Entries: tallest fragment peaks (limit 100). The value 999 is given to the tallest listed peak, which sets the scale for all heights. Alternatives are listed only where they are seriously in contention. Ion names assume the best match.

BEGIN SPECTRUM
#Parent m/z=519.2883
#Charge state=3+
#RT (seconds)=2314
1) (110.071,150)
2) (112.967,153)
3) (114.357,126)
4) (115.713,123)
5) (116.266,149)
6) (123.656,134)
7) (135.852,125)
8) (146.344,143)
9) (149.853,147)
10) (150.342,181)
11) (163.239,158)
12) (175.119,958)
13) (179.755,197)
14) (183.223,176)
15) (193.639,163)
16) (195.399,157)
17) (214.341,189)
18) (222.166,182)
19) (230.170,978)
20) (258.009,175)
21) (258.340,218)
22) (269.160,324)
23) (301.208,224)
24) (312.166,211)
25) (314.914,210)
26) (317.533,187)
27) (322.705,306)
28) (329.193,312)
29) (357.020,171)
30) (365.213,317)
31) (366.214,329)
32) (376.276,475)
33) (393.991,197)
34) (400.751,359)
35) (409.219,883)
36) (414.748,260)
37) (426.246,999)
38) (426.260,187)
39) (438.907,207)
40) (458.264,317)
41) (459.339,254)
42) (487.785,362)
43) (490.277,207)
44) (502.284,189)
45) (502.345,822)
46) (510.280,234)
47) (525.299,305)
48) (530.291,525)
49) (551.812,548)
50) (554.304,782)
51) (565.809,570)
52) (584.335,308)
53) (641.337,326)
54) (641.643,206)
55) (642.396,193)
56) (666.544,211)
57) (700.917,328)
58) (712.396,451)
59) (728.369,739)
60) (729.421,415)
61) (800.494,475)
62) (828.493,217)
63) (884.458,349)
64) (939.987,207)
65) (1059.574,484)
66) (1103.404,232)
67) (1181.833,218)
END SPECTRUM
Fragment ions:
ion	m/z
y1 +R	175.119
y3 +PG	329.193
y4 +P	426.246
y6 +GA	554.304
y7 +S	641.337
y8 +S	728.369
y10 +GV	884.458
b1(2+) +(tmt)-R	193.639
b5	729.421
b5(2+)	365.213
b6 +V	828.493
b6(2+)	414.748
b7(2+) +S	458.264
b9 +SG	1059.574
b9(2+)	530.291
b10(2+) +A	565.809
y3-17	312.166
y4-17	409.219
b3-17	584.335
b5-17	712.396
a6	800.494
whole tag	230.170
Best candidate: (tmt)-RSQAGVSSGAPPGR (prob. 99%)
Formula: C61[13C]4H111N22[15N]O21
Calculated mass: 1554.8429 Da
Mass error: +0.1 ppm
Bond coverage: 10 of 13
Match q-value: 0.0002
From protein: Nuclear mitotic apparatus protein 1 (NUMA1, Q14980)

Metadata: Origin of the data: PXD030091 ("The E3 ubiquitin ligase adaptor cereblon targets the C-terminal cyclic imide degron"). Organisms in this study: Homo sapiens and Bos taurus. Recorded for this sample: strain: HEK293T; material: cells. Digestion of the proteins employed trypsin. Peptides were fragmented with HCD and the spectra were recorded on Orbitrap Fusion Lumos.